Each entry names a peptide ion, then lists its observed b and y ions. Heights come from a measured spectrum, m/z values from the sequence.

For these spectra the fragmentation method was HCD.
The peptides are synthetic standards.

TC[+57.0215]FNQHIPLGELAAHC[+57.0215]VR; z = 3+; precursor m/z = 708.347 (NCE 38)
175.1190	100	y1+
262.0856	58	b2+
274.1874	10	y2+
286.1421	38	y4++
394.6609	8	b6++
434.2180	43	y3+
571.2769	59	y4+
611.8217	13	y11++
642.3140	77	y5+
713.3511	84	y6+
788.3145	36	b6+
826.4352	45	y7+
901.3985	35	b7+
1012.4993	53	y9+
1125.5834	10	y10+
1222.6361	71	y11+

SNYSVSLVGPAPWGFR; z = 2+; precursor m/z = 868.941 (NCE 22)
175.1190	4	y1+
202.0822	4	b2+
322.1874	3	y2+
365.1456	5	b3+
379.2088	5	y3+
452.1776	4	b4+
551.2460	4	b5+
638.2780	4	b6+
662.3409	12	y5+
751.3621	8	b7+
768.4039	7	y14++
830.4308	39	y7+
850.4305	19	b8+
887.4523	100	y8+
907.4520	8	b9+
986.5207	38	y9+
1075.5419	3	b11+
1099.6047	8	y10+
1186.6367	26	y11+
1285.7052	5	y12+
1358.6740	2	b13+
1372.7372	5	y13+
1415.6954	1	b14+
1562.7638	1	b15+

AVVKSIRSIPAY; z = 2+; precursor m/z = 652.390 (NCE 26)
171.1128	25	b2+
182.0812	9	y1+
253.1183	3	y2+
270.1812	8	b3+
350.1711	88	y3+
398.2762	2	b4+
477.8084	13	b9++
485.3082	3	b5+
517.8033	29	y9++
526.3348	14	b10++
561.8533	36	b11++
567.3375	40	y10++
616.8717	4	y11++
706.3882	7	y6+
754.4934	3	b7+
819.4723	11	y7+
841.5254	4	b8+
906.5043	68	y8+
954.6095	100	b9+
1034.5994	37	y9+
1133.6677	20	y10+

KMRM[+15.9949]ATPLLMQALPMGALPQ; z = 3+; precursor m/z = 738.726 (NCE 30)
147.0764	16	y1+
244.1292	100	y2+
357.2133	2	y3+
416.2438	1	b3+
473.2541	1	b8++
529.7961	1	b9++
595.3163	1	b10++
634.3163	1	b5+
659.3456	2	b11++
694.8642	7	b12++
713.3651	1	y7+
735.3640	1	b6+
751.4062	6	b13++
799.9326	1	b14++
865.4528	1	b15++
893.9636	1	b16++
897.4863	1	y9+
929.4821	3	b17++
945.5009	1	b8+
978.0174	1	y18++
986.0242	1	b18++
1058.5850	1	b9+
1189.6254	1	b10+
1317.6840	1	b11+
1388.7211	1	b12+
1501.8052	2	b13+